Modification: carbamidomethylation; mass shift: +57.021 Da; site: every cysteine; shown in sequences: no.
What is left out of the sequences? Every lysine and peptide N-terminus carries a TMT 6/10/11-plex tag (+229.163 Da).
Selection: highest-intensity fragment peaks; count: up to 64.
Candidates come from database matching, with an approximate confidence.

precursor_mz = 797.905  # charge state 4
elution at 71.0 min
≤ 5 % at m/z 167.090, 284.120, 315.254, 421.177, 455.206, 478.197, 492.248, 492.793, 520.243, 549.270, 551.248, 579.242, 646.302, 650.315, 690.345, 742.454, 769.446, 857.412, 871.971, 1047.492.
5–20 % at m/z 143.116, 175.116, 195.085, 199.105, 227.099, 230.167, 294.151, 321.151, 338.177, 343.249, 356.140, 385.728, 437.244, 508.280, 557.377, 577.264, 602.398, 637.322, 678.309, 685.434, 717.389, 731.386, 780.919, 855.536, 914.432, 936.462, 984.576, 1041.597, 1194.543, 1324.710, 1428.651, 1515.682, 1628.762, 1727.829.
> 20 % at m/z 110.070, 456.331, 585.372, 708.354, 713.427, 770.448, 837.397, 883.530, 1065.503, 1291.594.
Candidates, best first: {"LLEQGITGPEGHVLSHPEEVEAEAVYR": 0.99}
Modified residues: only the fixed ones
Molecular formula: C138[13C]4H223N36[15N]O46
Monoisotopic mass: 3187.6352 Da
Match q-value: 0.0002
Protein match: Dihydropyrimidinase-related protein 4 (Dpysl4, O35098)
Residues: 212-238
Neutral mass: 3187.591 Da
Residues whose order the peaks leave open: P9-G11
Peak annotations:
| m/z | ion |
|---|---|
| 175.116 | y1 |
| 338.177 | y2 |
| 437.244 | y3 |
| 508.280 | y4 |
| 637.322 | y5 |
| 708.354 | y6 |
| 837.397 | y7 |
| 936.462 | y8 |
| 1065.503 | y9 |
| 1194.543 | y10 |
| 1291.594 | y11 |
| 646.302 | y11(2+) |
| 1428.651 | y12 |
| 1515.682 | y13 |
| 1628.762 | y14 |
| 1727.829 | y15 |
| 343.249 | b1 |
| 456.331 | b2 |
| 585.372 | b3 |
| 713.427 | b4 |
| 770.448 | b5 |
| 883.530 | b6 |
| 984.576 | b7 |
| 1041.597 | b8 |
| 1324.710 | b11 |
| 731.386 | b12(2+) |
| 780.919 | b13(2+) |
| 321.151 | y2-NH3 |
| 690.345 | y6-H2O |
| 1047.492 | y9-H2O |
| 871.971 | b15-H2O(2+) |
| 315.254 | a1 |
| 557.377 | a3 |
| 685.434 | a4 |
| 742.454 | a5 |
| 855.536 | a6 |
| 167.090 | int GH-CO |
| 195.085 | int GH |
| 199.105 | int PE-CO |
| 227.099 | int PE |
| 284.120 | int GPE |
| 294.151 | int GHV |
| 356.140 | int PEE |
| 421.177 | int PEGH |
| 455.206 | int PEEV |
| 520.243 | int PEGHV |
| 110.070 | Imm-H |
| 230.167 | cleaved tag |

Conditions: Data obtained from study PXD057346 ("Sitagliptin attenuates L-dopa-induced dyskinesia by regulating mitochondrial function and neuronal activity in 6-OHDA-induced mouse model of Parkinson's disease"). Source organism: Mus musculus. Recorded for this sample: run type: fraction series; material: striatum; mixed conditions: vehicle + L-dopa and sitagliptin + L-dopa; fraction: fraction 09. The peptides come from proteins digested with trypsin. Mass spectrometer Orbitrap Exploris 240, fragmentation HCD.